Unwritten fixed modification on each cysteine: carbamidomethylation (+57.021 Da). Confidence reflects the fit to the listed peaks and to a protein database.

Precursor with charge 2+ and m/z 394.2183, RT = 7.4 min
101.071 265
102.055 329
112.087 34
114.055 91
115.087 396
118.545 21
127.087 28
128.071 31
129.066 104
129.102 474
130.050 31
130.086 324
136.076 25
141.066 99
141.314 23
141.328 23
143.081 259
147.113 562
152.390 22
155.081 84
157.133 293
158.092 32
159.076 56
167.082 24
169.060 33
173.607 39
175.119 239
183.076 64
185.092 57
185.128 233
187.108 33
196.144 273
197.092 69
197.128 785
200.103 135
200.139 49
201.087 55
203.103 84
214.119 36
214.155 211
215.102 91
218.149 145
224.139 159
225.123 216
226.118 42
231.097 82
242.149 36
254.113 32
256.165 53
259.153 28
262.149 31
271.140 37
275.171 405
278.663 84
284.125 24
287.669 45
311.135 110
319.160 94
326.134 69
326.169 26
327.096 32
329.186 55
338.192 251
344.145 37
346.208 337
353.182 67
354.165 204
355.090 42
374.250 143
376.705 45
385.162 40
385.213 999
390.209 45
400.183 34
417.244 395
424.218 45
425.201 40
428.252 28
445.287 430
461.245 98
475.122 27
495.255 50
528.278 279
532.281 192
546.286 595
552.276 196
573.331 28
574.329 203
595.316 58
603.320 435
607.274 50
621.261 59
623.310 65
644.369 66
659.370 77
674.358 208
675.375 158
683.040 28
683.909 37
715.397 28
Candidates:
1. QLEAAGAK [0.99]
Mods: none; Calculated monoisotopic mass: 786.4236 Da; Bonds covered: 7 of 7; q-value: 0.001; Residues whose order the peaks leave open: none
Matched peaks: y1 147.11, y2 218.15, y3 275.17, y4 346.21, y4^2 173.61, y5 417.24, y6 546.29, y7 659.37, b2 242.15, y1-H2O 129.10, y1-NH3 130.09, y2-H2O 200.14, y6-H2O 528.28, b2-H2O 224.14, b2-NH3 225.12, b3-H2O 353.18, b3-NH3 354.17, b4-H2O 424.22, b4-NH3 425.20, b5-H2O 495.26, b6-H2O 552.28, b7-H2O 623.31, a1 101.07, a2 214.16, prec-H2O^2 385.21, internal AA-CO 115.09, internal AG 129.07, internal AA 143.08, internal EA-H2O 183.08, internal AAG 200.10, internal EA 201.09, internal AAGA 271.14, Imm-E 102.06

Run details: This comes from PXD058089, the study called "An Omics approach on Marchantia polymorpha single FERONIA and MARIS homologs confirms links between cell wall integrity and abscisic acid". Sample origin: Marchantia polymorpha. Digestion was done with trypsin. Setup: Q Exactive Plus, HCD.